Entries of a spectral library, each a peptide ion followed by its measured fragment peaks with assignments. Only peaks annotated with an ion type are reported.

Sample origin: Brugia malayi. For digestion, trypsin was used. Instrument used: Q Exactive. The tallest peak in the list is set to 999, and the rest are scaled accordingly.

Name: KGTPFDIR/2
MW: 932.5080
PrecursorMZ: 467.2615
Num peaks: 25
101.107 55 a1
112.087 37 imm(R-NH3)
120.081 214 imm(F)
158.092 75 y1-NH3
169.097 71 b2-NH3
171.112 40 internal TP-CO
175.118 314 y1
186.123 88 b2
199.108 28 internal TP
201.123 47 internal DI-CO
229.118 67 internal DI
270.144 37 b3-NH3
271.176 54 y2-NH3
287.171 39 b3
288.202 999 y2
324.179 28 y5 2+
360.154 157 internal PFD
365.694 65 y6-H2O 2+
458.255 140 p-H2O 2+
550.297 59 y4
628.306 43 b6-H2O
646.315 199 b6
647.351 229 y5
748.398 55 y6
805.418 283 y7
Match probability: 99%

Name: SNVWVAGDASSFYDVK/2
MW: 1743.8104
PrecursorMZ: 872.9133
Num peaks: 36
120.080 169 imm(F)
129.101 125 y1-H2O
130.085 112 y1-NH3
136.075 159 imm(Y)
147.112 127 y1
159.090 342 imm(W)
174.086 67 a2
185.055 122 b2-NH3
202.081 999 b2
207.112 57 internal SF-CO
235.107 57 internal SF
244.092 102 internal AGD
246.179 91 y2
258.158 155 internal VW-CO
273.154 94 a3
283.141 54 b3-H2O
286.153 185 internal VW
301.148 524 b3
315.127 42 internal AGDA
361.207 66 y3
426.163 89 internal FYD
459.232 84 a4
470.201 68 b4-NH3
487.227 273 b4
524.267 75 y4
558.302 61 a5
586.294 229 b5
657.327 71 b6
671.335 86 y5
722.836 116 y13 2+
845.395 107 y7
1031.458 130 y9
1088.479 440 y10
1159.519 633 y11
1258.586 377 y12
1444.666 236 y13
Match probability: 99%

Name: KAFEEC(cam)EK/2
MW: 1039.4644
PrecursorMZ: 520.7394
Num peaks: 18
101.108 58 a1
102.056 124 imm(E)
120.082 192 imm(F)
129.103 999 y1-H2O
130.087 112 y1-NH3
133.044 99 imm(C(cam))
147.114 181 y1
183.114 84 b2-NH3
200.140 71 b2
258.146 57 y2-H2O
348.157 41 internal AFE
436.188 176 y3
512.228 263 p-NH3 2+
547.221 62 y4-H2O
565.230 108 y4
694.273 143 y5
841.344 309 y6
912.381 462 y7
Match probability: 99%

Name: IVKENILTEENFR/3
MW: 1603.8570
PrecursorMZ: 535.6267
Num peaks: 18
102.055 425 imm(E)
112.087 121 imm(R-NH3)
120.080 636 imm(F)
158.092 182 y1-NH3
175.118 587 y1
185.164 358 a2
305.159 113 y2-NH3
322.186 161 y2
419.202 143 y3-NH3
436.228 112 y3
485.270 159 internal KENI
529.619 198 p-H2O 3+
565.271 398 y4
584.337 289 b5
694.312 359 y5
697.419 411 b6
795.360 999 y6
908.437 146 y7
Match probability: 99%

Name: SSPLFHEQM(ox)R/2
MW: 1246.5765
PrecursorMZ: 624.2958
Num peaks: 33
102.054 289 imm(E)
104.052 98 imm(M)
110.071 782 imm(H)
112.087 80 imm(R-NH3)
120.080 449 imm(F)
147.075 285 a2
158.091 118 y1-NH3
175.070 133 b2
175.118 513 y1
254.111 251 b3-H2O
258.154 89 y2-CH4SO
272.122 113 b3
326.659 154 y5-CH4SO 2+
357.211 92 a4
358.658 85 y5 2+
385.207 130 b4
386.212 199 y3-CH4SO
398.216 79 internal LFH
400.192 179 y6-CH4SO 2+
414.173 103 internal FHE
432.192 84 y6 2+
505.262 422 y8-CH4SO 2+
515.254 351 y4-CH4SO
537.260 999 y8 2+
579.250 199 y4
592.292 598 p-CH4SO 2+
615.286 138 p-H2O 2+
652.313 590 y5-CH4SO
716.309 406 y5
799.378 658 y6-CH4SO
863.373 246 y6
912.465 98 y7-CH4SO
976.455 82 y7
Match probability: 99%

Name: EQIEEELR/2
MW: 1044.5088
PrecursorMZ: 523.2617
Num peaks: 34
101.071 29 imm(Q)
102.055 534 a1
112.087 36 imm(R-NH3)
158.092 186 y1-NH3
175.119 611 y1
215.139 164 internal IE-CO
225.124 39 internal IE-H2O
230.114 26 a2
231.097 90 internal EE-CO
240.098 617 b2-H2O
241.082 271 b2-NH3
243.134 188 internal IE
258.109 253 b2
259.093 199 internal EE
271.177 132 y2-NH3
288.203 445 y2
353.182 141 b3-H2O
354.165 32 b3-NH3
370.124 45 internal EEE-H2O
371.192 35 b3
372.176 53 internal IEE
388.135 56 internal EEE
394.711 108 y6 2+
399.235 36 y3-H2O
417.246 241 y3
449.736 30 y7-H2O 2+
482.224 70 b4-H2O
514.749 35 p-NH3 2+
528.277 64 y4-H2O
546.289 553 y4
657.320 260 y5-H2O
675.331 999 y5
788.415 710 y6
899.446 86 y7-NH3
Match probability: 99%